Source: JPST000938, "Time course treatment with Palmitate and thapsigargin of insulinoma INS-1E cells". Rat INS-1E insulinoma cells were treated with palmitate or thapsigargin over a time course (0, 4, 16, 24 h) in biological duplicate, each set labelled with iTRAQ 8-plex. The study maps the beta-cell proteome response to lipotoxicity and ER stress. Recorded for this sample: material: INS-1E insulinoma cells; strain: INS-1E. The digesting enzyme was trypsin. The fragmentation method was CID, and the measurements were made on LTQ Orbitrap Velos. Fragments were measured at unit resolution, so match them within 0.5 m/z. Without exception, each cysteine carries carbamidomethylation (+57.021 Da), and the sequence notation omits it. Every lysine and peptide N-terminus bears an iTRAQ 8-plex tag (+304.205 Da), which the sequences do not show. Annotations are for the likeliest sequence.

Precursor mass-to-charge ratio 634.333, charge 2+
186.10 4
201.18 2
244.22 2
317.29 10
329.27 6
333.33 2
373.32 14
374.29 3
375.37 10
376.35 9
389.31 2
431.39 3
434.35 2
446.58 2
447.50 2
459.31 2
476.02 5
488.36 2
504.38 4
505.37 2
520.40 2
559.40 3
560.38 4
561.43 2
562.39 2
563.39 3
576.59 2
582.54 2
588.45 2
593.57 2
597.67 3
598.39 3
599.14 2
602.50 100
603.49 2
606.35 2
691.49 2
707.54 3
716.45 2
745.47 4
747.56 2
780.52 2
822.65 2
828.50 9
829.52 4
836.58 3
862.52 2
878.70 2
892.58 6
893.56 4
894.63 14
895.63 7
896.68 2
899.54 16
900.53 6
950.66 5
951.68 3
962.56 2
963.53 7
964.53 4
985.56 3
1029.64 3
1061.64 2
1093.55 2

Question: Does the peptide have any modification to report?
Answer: Yes. Modification(s): oxidation on M2.

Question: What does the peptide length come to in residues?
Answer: The peptide is 9 residues long.

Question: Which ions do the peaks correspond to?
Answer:
375.37 → y3+ +AER
559.40 → y5+ +AI
745.47 → y7+ +EG
373.32 → y7++
892.58 → y8+ +M(ox)
376.35 → b1+ +A
780.52 → b5+
893.56 → b6+ +I
1093.55 → b8+ +AE
598.39 → y6-H2O+
691.49 → b4-H2O+

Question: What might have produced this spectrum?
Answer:
  AM(ox)EGAIAER [99%]

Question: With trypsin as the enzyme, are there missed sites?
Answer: It has none.

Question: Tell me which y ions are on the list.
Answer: y3, y5, y7 and y8.

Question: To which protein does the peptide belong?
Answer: Zinc finger protein ZPR1 (Zpr1, A6J476, Rattus norvegicus), residues 166 to 174.

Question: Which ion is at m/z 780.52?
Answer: Assignment for m/z 780.52: b5+, i.e. the first 5 residues (AMEGA), charge 1+.